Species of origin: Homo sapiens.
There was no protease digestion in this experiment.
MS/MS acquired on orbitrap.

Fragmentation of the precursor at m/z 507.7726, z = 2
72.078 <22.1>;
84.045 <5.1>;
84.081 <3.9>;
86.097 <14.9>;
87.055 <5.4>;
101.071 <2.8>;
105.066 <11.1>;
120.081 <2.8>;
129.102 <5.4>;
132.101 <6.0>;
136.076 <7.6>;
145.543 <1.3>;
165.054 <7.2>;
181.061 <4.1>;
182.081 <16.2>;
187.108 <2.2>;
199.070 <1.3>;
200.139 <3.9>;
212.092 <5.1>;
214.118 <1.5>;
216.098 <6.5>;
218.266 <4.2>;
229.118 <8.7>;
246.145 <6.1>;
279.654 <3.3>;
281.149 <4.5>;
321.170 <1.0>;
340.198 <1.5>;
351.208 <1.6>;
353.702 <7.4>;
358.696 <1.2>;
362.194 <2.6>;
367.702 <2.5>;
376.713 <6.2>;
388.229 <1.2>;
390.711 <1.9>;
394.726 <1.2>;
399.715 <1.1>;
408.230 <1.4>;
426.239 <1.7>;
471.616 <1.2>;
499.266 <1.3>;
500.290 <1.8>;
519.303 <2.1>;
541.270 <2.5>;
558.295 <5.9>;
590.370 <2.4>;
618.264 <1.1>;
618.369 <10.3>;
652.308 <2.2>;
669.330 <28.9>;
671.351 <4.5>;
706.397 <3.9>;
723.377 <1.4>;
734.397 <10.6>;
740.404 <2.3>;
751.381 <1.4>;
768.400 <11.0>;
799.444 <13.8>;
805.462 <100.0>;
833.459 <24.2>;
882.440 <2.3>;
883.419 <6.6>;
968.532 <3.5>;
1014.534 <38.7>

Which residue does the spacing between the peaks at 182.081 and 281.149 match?
The gap amounts to 99.068; the matching residue is valine (V) at residue mass 99.068.

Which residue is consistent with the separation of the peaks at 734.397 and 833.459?
That is a gap of 99.062, so it matches valine (V) (residue mass 99.068).

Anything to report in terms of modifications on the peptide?
None to report.

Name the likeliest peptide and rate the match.
SQKRSFVY
P(correct): 0.95

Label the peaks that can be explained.
72.078 immonium V, 84.045 immonium Q-NH3, 84.081 immonium K-NH3, 101.071 immonium Q, 120.081 immonium F, 136.076 immonium Y, 182.081 y1, 199.070 b2-NH3, 216.098 b2, 281.149 y2, 358.696 b6-H2O^2+, 367.702 b6^2+, 408.230 b7-H2O^2+, 499.266 parent-NH3^2+, 500.290 b4, 519.303 int(KRSF), 671.351 y5, 706.397 a6, 734.397 b6, 799.444 y6, 805.462 a7, 833.459 b7, 1014.534 parent

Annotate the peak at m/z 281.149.
At m/z 281.149: y2, corresponding to the last 2 residues (VY), charge 1+.

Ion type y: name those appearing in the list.
y1, y2, y5 and y6.